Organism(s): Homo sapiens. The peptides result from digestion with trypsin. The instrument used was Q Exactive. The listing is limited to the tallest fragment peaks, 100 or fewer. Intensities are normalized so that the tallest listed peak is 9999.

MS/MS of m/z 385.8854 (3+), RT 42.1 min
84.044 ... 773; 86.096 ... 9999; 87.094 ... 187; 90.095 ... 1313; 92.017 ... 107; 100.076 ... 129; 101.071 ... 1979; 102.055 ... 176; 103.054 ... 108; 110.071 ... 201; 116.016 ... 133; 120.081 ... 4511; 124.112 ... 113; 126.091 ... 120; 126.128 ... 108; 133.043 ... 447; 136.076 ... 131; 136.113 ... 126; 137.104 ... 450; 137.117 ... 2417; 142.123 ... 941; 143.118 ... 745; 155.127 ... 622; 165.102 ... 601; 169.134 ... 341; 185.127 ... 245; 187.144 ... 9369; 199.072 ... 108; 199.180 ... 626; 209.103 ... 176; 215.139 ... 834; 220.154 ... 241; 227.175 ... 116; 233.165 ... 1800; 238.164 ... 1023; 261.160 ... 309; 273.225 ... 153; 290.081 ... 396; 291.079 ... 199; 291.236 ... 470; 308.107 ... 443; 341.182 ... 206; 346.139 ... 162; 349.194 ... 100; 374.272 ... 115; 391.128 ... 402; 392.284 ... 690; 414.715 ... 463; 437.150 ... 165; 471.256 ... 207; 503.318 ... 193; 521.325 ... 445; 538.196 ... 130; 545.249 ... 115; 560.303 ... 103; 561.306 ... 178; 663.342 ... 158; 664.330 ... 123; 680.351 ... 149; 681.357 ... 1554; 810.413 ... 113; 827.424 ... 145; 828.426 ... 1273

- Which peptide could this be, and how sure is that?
  TIIFC(cam)ETK(+8)K(+8)
Assignment confidence: 0.99
Next best: -

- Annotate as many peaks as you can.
  155.127 = y(1); 291.236 = y(2); 392.284 = y(3); 521.325 = y(4); 681.357 = y(5); 341.182 = y(5)^2; 828.426 = y(6); 414.715 = y(6)^2; 471.256 = y(7)^2; 215.139 = b(2); 137.117 = y(1)-H2O; 273.225 = y(2)-H2O; 374.272 = y(3)-H2O; 503.318 = y(4)-H2O; 663.342 = y(5)-H2O; 664.330 = y(5)-NH3; 810.413 = y(6)-H2O; 187.144 = a(2); 199.180 = internal II-CO; 220.154 = internal TK(+8)-H2O; 227.175 = internal II; 233.165 = internal IF-CO; 238.164 = internal TK(+8); 261.160 = internal IF; 290.081 = internal C(cam)E; 308.107 = internal FC(cam); 391.128 = internal C(cam)ET; 437.150 = internal FC(cam)E; 538.196 = internal FC(cam)ET; 84.044 = imm E-H2O; 86.096 = imm L/I; 102.055 = imm E; 120.081 = imm F; 133.043 = imm C(cam)

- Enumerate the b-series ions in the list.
  b2.

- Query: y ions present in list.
  y1, y2, y3, y4, y5, y6 and y7.